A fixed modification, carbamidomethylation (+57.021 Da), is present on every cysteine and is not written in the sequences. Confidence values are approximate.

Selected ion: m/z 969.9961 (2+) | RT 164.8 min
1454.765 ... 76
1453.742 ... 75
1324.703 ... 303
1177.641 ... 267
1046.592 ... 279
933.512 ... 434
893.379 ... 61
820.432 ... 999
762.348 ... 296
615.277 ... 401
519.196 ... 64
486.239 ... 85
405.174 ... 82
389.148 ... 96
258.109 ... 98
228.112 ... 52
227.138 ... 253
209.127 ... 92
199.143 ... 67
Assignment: [+42.0106]-LAMQEFMILPVGASSFR (0.40)
Explained peaks:
- 199.143: a2
- 209.127: b2-H2O
- 227.138: b2
- 258.109: internal QE
- 389.148: internal MQE
- 405.174: internal QEF
- 486.239: b4
- 615.277: b5
- 762.348: b6
- 820.432: y8
- 893.379: b7
- 933.512: y9
- 1046.592: y10
- 1177.641: y11
- 1324.703: y12
- 1453.742: y13

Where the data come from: Organism: Mus musculus. Conditions of this sample: material: whole brain lysate immunoprecipitate; treatment: anti-Gαo IP, GDP; dose: 100 µM nucleotide; extract: gel plug in-gel tryptic digest. enzyme=trypsin. Instrument = Q Exactive Plus.